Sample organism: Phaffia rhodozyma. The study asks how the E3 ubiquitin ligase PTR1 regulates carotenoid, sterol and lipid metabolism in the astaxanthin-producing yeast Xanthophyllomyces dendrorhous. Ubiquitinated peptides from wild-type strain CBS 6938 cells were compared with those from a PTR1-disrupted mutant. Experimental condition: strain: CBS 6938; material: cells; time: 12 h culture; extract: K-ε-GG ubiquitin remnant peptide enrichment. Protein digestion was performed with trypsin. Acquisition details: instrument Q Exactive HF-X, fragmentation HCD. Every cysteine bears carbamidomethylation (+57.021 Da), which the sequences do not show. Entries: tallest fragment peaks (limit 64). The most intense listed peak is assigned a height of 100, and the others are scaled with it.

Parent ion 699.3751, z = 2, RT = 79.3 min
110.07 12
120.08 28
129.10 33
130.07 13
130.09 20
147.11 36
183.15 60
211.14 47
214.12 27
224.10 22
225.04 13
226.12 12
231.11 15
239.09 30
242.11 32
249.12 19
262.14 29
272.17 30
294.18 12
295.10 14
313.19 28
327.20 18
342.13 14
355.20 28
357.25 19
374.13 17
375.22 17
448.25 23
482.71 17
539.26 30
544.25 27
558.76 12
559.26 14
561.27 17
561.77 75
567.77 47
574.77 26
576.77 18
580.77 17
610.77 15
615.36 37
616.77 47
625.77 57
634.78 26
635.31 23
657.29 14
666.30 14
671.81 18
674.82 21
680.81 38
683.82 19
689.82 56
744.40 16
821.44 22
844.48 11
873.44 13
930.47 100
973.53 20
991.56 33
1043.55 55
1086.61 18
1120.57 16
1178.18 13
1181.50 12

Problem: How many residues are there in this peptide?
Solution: Peptide length = 13 residues.

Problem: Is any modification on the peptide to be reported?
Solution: No.

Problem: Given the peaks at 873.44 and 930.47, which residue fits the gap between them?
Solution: They sit 57.03 apart, and that matches glycine (G) (residue mass 57.02).

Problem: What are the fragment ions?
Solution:
272.17  y2+
615.36  y5+
744.40  y6+
873.44  y7+
930.47  y8+
1043.55  y9+
242.11  b3+
355.20  b4+
224.10  b3-H2O+
214.12  a3+
327.20  a4+
120.08  Imm-F

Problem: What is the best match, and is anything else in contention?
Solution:
- GSPIIGEEPFVPR, probability 0.99

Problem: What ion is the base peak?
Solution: Peak m/z 930.47 -> y8+: the last 8 residues (GEEPFVPR), charge 1+.

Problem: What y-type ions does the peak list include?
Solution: y2, y5, y6, y7, y8 and y9.